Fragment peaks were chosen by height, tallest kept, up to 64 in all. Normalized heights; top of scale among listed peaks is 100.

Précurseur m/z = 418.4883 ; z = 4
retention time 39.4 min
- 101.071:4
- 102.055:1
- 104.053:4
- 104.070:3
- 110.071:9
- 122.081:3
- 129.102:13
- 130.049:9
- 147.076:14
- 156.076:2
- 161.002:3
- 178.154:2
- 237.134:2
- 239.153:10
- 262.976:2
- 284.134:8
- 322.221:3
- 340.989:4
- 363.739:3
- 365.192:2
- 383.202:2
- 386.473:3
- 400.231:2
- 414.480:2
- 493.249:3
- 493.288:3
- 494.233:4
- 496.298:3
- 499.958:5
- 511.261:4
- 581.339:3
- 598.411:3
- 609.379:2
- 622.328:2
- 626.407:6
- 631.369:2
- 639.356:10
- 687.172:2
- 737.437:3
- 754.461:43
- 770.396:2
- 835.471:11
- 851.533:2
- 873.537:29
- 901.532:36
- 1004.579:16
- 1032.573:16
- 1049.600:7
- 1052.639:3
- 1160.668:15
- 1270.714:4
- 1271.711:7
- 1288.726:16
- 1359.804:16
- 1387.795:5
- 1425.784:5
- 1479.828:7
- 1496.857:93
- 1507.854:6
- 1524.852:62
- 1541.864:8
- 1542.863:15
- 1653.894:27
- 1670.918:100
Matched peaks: 147.076: y_1, 284.134: y_2, 383.202: y_3, 511.261: y_4, 639.356: y_5, 770.396: y_6, 626.407: b_5, 754.461: b_6, 901.532: b_7, 1032.573: b_8, 1160.668: b_9, 1288.726: b_10, 1387.795: b_11, 1524.852: b_12, 130.049: y_1-NH3, 365.192: y_3-H2O, 493.249: y_4-H2O, 494.233: y_4-NH3, 622.328: y_5-NH3, 496.298: b_4-NH3, 609.379: b_5-NH3, 737.437: b_6-NH3, 1270.714: b_10-H2O, 598.411: a_5, 873.537: a_7, 1004.579: a_8, 1359.804: a_11, 1496.857: a_12, 1670.918: p, 237.134: int VH, 493.288: int KQVH, 101.071: imm(Q), 104.053: imm(M), 110.071: imm(H)
Top hit: RRSLIQFMKQVHQ
Probability correct: 99%
Other candidates: n/a
Mods: none | Molecular formula: C73H123N25O18S | Precursor mass error: +2.5 ppm | Bonds covered: 8 of 12 | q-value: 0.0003 | Protein's organism: Bos taurus | Observed mass: 1669.924 Da

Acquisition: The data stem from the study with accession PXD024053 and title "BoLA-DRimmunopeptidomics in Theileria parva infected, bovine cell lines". Sample source (organism): Bos taurus. No protease digestion was performed before the peptides were measured.